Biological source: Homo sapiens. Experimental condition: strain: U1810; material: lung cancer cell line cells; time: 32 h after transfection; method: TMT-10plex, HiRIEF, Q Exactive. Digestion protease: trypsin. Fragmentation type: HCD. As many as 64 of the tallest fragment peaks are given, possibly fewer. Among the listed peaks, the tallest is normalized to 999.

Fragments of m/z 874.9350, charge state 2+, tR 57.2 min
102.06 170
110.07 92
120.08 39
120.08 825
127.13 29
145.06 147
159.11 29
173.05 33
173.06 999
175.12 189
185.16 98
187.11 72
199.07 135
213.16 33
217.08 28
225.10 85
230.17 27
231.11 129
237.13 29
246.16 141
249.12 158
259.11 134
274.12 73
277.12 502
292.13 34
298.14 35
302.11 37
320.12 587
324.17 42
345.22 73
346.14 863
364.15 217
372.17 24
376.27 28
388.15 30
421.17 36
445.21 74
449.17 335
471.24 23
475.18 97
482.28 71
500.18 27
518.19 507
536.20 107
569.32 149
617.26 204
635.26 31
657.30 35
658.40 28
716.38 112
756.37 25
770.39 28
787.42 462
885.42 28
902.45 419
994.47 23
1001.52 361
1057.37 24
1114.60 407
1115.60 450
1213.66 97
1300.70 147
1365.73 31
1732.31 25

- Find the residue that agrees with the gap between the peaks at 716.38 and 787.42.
  The residue matching the gap of 71.04 is alanine (A), residue mass 71.04.

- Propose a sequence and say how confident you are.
  [Carbamyl]-EFESVLVDAFSHVAR 0.99

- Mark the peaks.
  - y1 +R, 175.12
- y2 +A, 246.16
- y3 +V, 345.22
- y4 +H, 482.28
- y5 +S, 569.32
- y6 +F, 716.38
- y7 +A, 787.42
- y8 +D, 902.45
- y9 +V, 1001.52
- y10 +L, 1114.60
- y11 +V, 1213.66
- y12 +S, 1300.70
- b1 +[Carbamyl]-E, 173.06
- b2 +F, 320.12
- b3 +E, 449.17
- b4 +S, 536.20
- b5 +V, 635.26
- y7-NH3, 770.39
- y8-NH3, 885.42
- b2-H2O, 302.11
- b4-H2O, 518.19
- b5-H2O, 617.26
- a1, 145.06
- a2, 292.13
- a3, 421.17
- int SV-CO, 159.11
- int VL-CO, 185.16
- int SV, 187.11
- int ES-H2O, 199.07
- int VL, 213.16
- int ES, 217.08
- int SH, 225.10
- int HV, 237.13
- int FE-CO, 249.12
- int FE-H2O, 259.11
- int FE, 277.12
- int SHV, 324.17
- int FES-H2O, 346.14
- int FES, 364.15
- int FSH, 372.17
- int FSHV, 471.24
- imm(E), 102.06
- imm(H), 110.07
- imm(F), 120.08
- y10 iso1, 1115.60

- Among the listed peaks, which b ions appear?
  b1, b2, b3, b4 and b5.